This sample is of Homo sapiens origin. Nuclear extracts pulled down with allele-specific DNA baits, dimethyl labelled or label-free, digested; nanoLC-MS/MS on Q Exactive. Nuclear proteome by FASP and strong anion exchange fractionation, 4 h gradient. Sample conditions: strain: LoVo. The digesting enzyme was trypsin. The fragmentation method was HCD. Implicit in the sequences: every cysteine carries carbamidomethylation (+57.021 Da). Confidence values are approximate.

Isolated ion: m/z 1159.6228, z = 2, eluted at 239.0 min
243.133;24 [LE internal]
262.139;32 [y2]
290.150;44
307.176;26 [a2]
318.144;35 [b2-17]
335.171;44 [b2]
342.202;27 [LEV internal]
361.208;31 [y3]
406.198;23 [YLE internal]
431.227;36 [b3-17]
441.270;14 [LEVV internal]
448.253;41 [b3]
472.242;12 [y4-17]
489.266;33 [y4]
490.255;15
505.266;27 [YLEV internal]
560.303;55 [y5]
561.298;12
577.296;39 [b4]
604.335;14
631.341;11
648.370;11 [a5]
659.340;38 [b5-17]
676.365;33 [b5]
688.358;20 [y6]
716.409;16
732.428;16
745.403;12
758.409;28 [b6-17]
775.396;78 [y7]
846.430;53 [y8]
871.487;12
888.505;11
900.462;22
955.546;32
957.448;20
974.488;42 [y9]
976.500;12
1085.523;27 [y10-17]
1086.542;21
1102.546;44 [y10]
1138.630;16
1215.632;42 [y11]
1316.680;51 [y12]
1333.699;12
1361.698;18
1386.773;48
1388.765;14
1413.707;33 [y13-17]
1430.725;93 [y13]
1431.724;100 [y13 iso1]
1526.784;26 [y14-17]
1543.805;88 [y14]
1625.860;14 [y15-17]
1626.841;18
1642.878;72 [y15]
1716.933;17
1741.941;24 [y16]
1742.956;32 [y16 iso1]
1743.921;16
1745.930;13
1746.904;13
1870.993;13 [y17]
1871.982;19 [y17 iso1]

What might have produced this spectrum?
[Carbamyl]-KYLEVVLNTLQQASQAQVDK (0.99)

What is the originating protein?
Importin subunit beta-1 (KPNB1, Q14974), residues 730 to 749.

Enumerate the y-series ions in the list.
y2, y3, y4, y5, y6, y7, y8, y9, y10, y11, y12, y13, y14, y15, y16 and y17.

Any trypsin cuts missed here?
The peptide has 1, after K1.